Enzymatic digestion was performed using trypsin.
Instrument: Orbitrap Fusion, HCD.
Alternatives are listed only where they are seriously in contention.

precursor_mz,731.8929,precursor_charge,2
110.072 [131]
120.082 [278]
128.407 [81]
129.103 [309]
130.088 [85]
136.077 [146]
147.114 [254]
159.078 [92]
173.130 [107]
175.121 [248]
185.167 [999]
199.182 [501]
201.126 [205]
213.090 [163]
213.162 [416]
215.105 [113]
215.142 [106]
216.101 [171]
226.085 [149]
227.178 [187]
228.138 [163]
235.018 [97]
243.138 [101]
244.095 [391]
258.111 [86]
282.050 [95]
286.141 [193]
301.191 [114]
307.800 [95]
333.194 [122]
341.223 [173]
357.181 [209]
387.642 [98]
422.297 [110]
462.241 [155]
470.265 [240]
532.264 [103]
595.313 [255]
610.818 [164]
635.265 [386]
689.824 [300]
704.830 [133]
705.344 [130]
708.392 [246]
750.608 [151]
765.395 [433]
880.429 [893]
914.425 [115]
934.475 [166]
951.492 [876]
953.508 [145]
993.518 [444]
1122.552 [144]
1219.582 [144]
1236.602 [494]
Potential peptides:
1. IINELN[+0.9840]GFVEGTR 0.99
PTMs: deamidation on N6 | Backbone bonds with an ion: 8 of 12 | Precursor neutral mass: 1461.771 Da | Order taken from the database: G7-V9, G11-T12
Assigned peaks: 880.429 = y8; 199.182 = a2; 1236.602 = y11; 993.518 = y9; 765.395 = y7; 120.082 = imm F; 175.121 = y1; 470.265 = b4; 357.181 = int(INE); 286.141 = int(LN[+0.9840]G); 227.178 = b2; 341.223 = b3; 462.241 = y4; 1122.552 = y10; 1219.582 = y11-NH3; 333.194 = y3